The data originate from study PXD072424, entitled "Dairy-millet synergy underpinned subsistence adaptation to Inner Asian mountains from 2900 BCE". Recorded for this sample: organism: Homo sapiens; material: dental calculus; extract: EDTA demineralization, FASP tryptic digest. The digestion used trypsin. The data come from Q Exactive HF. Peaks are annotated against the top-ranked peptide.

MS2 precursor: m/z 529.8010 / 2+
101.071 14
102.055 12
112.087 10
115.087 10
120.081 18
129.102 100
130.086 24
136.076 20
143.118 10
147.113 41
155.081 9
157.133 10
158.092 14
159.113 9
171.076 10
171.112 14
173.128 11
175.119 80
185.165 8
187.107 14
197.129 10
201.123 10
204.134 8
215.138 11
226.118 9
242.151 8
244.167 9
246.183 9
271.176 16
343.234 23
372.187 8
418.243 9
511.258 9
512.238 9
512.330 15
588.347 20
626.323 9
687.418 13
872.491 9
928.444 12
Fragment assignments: y1 +R = 175.119; y4 +ATA = 418.243; y6 +AV = 588.347; y7 +V = 687.418; y9 +GQ = 872.491; b2 +VS = 187.107; b4 +GQ = 372.187; y1-NH3 = 158.092; b3-H2O = 226.118; a2 = 159.113; internal-AVA = 242.151; Q immonium = 101.071; R-NH3 immonium = 112.087
Shortlist:
1. VSGQVAVATAR (confidence 0.99)
Mods: none
Calculated mass: 1057.5880 Da
Error: -0.5 ppm
Intensity explained: 33%